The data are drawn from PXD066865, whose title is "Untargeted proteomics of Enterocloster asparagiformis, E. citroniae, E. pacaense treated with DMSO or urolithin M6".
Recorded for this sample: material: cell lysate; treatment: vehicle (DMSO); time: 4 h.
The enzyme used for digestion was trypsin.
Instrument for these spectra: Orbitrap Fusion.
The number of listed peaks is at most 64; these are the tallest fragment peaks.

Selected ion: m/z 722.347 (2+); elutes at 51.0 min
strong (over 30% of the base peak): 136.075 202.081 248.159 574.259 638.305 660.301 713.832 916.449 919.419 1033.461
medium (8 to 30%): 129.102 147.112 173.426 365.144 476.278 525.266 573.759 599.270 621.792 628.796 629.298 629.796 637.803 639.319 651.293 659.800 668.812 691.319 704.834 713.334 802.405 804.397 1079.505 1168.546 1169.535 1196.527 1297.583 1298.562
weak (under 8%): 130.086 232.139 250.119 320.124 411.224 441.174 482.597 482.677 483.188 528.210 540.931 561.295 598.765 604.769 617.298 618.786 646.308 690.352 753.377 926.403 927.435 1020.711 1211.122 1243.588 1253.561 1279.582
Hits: {"RYNQELDNYTK": "secure"}
Mods: none | Molecular formula: C62H94N18O22 | Cleavages seen: 6 of 10 | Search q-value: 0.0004 | Protein match: peptidylprolyl isomerase (tig, C0DAE6) | Location: 219-229 | Order taken from the database: R1-E5
Assignments:
147.11,y1
248.16,y2
411.22,y3
525.27,y4
753.38,y6
691.32,b5
804.40,b6
919.42,b7
1033.46,b8
1196.53,b9
598.77,b9++
1297.58,b10
129.10,y1-H2O
130.09,y1-NH3
1279.58,b10-H2O
713.33,prec-H2O++
713.83,prec-NH3++
136.08,imm(Y)
599.27,b9++ isotope
Probable co-eluting peptide: SNYYNYYSNKK/2 at m/z 722.33, with b2 202.08, b3 365.14, y4 476.28, b4 528.21, y6 802.41, y7 916.45, y8 1079.51